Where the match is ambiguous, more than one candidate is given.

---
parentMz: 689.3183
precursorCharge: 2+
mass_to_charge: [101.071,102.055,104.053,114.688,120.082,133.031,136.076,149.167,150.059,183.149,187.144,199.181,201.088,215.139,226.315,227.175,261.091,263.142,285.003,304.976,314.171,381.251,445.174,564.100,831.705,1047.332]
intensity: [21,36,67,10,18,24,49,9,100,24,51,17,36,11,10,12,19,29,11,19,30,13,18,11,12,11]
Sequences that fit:
  EALIEDPSMELM (probable, 90%)
Formula: C58H96N12O22S2
Calculated monoisotopic mass: 1376.6204 Da
Precursor error: +1.2 ppm
Neutral mass: 1376.622 Da
Order not shown by the fragments: E1-A2, I4-E10
Peaks accounted for: {"y1": 150.059, "y2": 263.142, "b2": 201.088, "b3": 314.171, "a1": 102.055, "int. LI-28": 199.181, "int. LI": 227.175, "int. ME": 261.091, "int. PSME": 445.174, "imm. M": 104.053}

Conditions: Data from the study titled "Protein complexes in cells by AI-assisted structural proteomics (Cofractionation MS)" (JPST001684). The sample analysed here came from Bacillus subtilis subsp. subtilis str. 168. Enzyme: trypsin. Spectra were acquired on Q Exactive.